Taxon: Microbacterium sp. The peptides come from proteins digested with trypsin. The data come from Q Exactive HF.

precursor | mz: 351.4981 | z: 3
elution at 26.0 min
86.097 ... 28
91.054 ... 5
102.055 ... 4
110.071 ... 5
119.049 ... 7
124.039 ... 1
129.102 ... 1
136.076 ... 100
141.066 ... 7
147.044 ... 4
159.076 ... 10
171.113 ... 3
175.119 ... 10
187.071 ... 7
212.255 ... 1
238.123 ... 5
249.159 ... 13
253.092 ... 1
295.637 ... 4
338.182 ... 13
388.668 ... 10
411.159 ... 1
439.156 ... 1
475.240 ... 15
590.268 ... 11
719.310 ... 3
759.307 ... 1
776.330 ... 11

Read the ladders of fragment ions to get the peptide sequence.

The neutral mass calculated from the precursor m/z 351.4981 and charge 3+ is 1051.472 Da.

The y series goes from the C-terminus, and its starting value is water plus a proton (19.018):
y1 175.119: +156.101 = R
y2 338.182: +163.063 = Y
y3 475.240: +137.058 = H
y4 590.268: +115.028 = D
y5 719.310: +129.042 = E
y6 776.330: +57.020 = G
Interval from the last y ion to the full peptide (MH+): 276.15 = possibly L/I + Y (order not shown)

These steps get as far as <gap 276.15>GEDHYR, leaving the gaps open.

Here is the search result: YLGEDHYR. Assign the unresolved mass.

- YL: calculated 276.147, observed 276.15
The peptide's calculated mass is 1051.472 Da.

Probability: 0.99
Matched peaks: 86.097 imm. L/I, 102.055 imm. E, 110.071 imm. H, 136.076 imm. Y, 159.076 int GE-CO, 171.113 int LG, 175.119 y1, 187.071 int GE, 238.123 y3(2+), 249.159 a2, 253.092 int DH, 295.637 y4(2+), 338.182 y2, 388.668 y6(2+), 439.156 int GEDH, 475.240 y3, 590.268 y4, 719.310 y5, 759.307 y6-NH3, 776.330 y6